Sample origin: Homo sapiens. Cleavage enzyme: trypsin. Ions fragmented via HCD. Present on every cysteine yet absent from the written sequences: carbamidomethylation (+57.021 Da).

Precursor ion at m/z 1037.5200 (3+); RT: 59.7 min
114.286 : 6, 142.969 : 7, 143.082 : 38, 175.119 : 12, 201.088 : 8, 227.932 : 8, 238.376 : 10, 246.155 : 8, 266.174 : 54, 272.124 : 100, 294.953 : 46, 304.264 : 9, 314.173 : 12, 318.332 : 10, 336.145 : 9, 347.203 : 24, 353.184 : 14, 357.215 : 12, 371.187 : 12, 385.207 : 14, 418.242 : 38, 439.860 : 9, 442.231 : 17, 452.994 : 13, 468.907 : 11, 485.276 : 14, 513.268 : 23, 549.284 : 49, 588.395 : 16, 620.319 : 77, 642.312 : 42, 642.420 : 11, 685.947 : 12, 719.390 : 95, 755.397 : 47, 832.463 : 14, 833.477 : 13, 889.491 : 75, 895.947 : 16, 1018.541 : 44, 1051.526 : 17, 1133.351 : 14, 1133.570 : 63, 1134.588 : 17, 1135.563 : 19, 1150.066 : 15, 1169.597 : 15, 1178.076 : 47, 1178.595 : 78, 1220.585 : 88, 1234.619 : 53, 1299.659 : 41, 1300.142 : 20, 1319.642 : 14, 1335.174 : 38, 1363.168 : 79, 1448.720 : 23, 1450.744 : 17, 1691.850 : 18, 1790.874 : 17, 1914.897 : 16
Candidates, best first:
* AAELGAELGAQAISHLEEVSDEGIVAMATAR isolated at M+1: 0.90
Modifications: none; Elemental formula: C131H217N37O48S; Calculated mass: 3108.5397 Da; Order not fixed by the main ion series: G9-I13, S14-E17
Interpreted peaks: 143.082 = b2, 175.119 = y1, 201.088 = internal AE, 246.155 = y2, 272.124 = b3, 314.173 = internal AEL, 347.203 = y3, 357.215 = a4, 385.207 = b4, 418.242 = y4, 442.231 = b5, 485.276 = a6, 513.268 = b6, 549.284 = y5, 620.319 = y6, 642.312 = b7, 719.390 = y7, 755.397 = b8, 832.463 = y8, 889.491 = y9, 895.947 = b18^2, 1018.541 = y10, 1133.570 = y11, 1178.076 = y23^2, 1178.595 = b13-17, 1220.585 = y12, 1234.619 = y24^2, 1319.642 = y13, 1363.168 = y27^2, 1448.720 = y14, 1790.874 = b18, 1914.897 = y18